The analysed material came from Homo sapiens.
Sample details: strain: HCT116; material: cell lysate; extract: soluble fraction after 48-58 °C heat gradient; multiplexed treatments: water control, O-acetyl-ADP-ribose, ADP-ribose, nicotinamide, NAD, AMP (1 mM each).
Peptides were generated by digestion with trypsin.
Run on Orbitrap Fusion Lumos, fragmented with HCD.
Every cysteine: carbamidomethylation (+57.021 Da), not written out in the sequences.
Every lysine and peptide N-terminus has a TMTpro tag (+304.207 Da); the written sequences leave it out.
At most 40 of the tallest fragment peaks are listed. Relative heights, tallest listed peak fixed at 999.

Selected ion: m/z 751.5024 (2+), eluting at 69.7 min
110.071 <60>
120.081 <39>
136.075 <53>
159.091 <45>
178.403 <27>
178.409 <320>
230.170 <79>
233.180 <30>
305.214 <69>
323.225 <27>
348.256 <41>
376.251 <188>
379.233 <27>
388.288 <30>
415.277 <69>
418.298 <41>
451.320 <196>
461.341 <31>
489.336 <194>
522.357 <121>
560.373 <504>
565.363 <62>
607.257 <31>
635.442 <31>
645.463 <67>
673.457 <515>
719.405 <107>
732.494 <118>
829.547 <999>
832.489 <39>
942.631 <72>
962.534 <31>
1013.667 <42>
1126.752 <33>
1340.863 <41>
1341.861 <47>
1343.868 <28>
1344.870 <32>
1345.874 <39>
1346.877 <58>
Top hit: AIALPPIAK
How sure: high, 99%
Modified residues: only the fixed ones | Molecular formula: C59[13C]14H126N12[15N]4O16 | Calculated mass: 1500.9889 Da | Precursor error: +0.9 ppm | Bonds covered: 8 of 8 | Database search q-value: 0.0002 | Precursor neutral mass: 1500.990 Da
Fragment annotation:
110.071 <60> "?"
120.081 <39> "?"
136.075 <53> "?"
159.091 <45> "?"
178.403 <27> "?"
178.409 <320> "?"
230.170 <79> "?"
233.180 <30> "?"
305.214 <69> "intact tag"
323.225 <27> "?"
348.256 <41> "a1"
376.251 <188> "b1"
379.233 <27> "int(ALPP)"
388.288 <30> "?"
415.277 <69> "y5^2+"
418.298 <41> "?"
451.320 <196> "y1"
461.341 <31> "a2"
489.336 <194> "b2"
522.357 <121> "y2"
560.373 <504> "b3"
565.363 <62> "?"
607.257 <31> "?"
635.442 <31> "y3"
645.463 <67> "a4"
673.457 <515> "b4"
719.405 <107> "?"
732.494 <118> "y4"
829.547 <999> "y5"
832.489 <39> "?"
942.631 <72> "y6"
962.534 <31> "?"
1013.667 <42> "y7"
1126.752 <33> "y8"
1340.863 <41> "?"
1341.861 <47> "?"
1343.868 <28> "?"
1344.870 <32> "?"
1345.874 <39> "?"
1346.877 <58> "?"